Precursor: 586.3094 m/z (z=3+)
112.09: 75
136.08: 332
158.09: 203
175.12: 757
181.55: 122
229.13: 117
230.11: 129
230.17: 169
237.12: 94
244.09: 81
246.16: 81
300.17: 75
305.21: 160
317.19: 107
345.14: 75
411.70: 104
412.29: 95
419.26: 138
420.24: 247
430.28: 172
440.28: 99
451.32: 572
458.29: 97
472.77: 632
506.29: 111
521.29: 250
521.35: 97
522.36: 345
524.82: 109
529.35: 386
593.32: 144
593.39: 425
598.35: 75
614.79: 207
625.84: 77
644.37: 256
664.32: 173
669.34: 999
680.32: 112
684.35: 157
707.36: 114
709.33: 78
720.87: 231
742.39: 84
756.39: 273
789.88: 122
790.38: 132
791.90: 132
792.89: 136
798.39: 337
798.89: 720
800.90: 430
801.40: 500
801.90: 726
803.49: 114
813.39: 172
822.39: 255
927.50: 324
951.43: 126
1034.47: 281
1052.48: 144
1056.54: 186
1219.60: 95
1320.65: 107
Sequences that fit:
#1 [+304.2071]-DTYEGSRDVLAAR [confident, 99%]
Modified residues: a TMTpro tag on the N-terminus
Molecular formula: C68[13C]7H122N20[15N]2O26
Error: -0.7 ppm
Taxon: Mus musculus
Residues whose order the peaks leave open: G5-R7
Explained peaks: 112.09 is imm R-NH3 | 136.08 is imm Y | 158.09 is y1-NH3 | 175.12 is y1 | 229.13 is y2-NH3 | 246.16 is y2 | 300.17 is y3-NH3 | 305.21 is cleaved tag | 317.19 is y3 | 420.24 is b1 | 430.28 is y4 | 472.77 is y9^2 | 521.29 is b2 | 529.35 is y5 | 614.79 is b8^2 | 644.37 is y6 | 664.32 is b9^2 | 669.34 is y12^2 | 684.35 is b3 | 720.87 is b10^2 | 756.39 is b11^2 | 791.90 is b12^2 | 813.39 is b4 | 927.50 is y9-NH3 | 1056.54 is y10-NH3 | 1219.60 is y11-NH3 | 1320.65 is y12-NH3
Looks chimeric with: [+304.2071]-NSSNDETIAAK[+304.2071] [z=3] - 451.32 is y1 | 506.29 is b2 | 522.36 is y2 | 593.32 is b3 | 593.39 is y3 | 707.36 is b4 | 822.39 is b5 | 951.43 is b6 | 1052.48 is b7

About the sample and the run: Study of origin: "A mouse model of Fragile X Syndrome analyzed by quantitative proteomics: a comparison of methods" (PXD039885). The sample comes from Mus musculus. The digestion used trypsin. Spectra were acquired by HCD fragmentation; the instrument was Orbitrap Eclipse.